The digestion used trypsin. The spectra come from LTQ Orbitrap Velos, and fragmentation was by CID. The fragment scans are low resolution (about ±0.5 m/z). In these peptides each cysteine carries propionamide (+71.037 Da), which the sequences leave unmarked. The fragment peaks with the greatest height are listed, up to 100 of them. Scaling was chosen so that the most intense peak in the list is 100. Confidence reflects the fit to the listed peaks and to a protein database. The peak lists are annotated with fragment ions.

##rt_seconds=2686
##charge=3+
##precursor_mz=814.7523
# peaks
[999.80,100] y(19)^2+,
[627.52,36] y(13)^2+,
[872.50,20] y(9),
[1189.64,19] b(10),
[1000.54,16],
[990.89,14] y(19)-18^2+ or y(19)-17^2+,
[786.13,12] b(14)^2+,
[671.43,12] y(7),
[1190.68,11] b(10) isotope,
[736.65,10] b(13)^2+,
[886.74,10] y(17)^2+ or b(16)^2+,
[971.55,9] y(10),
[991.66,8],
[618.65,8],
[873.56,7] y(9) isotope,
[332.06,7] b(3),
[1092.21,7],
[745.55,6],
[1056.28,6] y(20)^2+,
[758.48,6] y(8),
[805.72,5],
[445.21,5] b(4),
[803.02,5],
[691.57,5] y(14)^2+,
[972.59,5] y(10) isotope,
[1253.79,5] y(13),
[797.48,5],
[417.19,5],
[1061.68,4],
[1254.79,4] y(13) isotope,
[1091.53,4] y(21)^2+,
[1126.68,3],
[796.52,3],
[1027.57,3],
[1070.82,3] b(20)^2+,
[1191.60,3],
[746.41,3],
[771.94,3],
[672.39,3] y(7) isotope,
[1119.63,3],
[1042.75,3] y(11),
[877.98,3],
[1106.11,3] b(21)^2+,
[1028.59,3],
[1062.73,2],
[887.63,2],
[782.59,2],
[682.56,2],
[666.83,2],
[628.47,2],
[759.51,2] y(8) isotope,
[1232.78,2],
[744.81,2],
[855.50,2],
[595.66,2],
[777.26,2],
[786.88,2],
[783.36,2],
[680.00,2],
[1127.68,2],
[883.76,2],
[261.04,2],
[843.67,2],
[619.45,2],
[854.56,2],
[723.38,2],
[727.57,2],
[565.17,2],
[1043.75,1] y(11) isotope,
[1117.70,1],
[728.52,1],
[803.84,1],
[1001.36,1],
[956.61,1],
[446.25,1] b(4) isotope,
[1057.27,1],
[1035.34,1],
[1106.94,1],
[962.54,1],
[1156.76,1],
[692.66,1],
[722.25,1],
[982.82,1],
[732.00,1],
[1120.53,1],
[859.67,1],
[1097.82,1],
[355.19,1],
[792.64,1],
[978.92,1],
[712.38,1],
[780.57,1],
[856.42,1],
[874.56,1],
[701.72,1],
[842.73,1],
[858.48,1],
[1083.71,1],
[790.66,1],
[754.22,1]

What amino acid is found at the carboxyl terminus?
R (arginine).

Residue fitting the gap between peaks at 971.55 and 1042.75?
The separation is 71.20, consistent with alanine (A) at residue mass 71.04.

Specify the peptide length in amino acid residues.
Length: 23 residues.

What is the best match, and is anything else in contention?
1) MEAIPEKYVQPNAVNSPSLAAGR (0.99)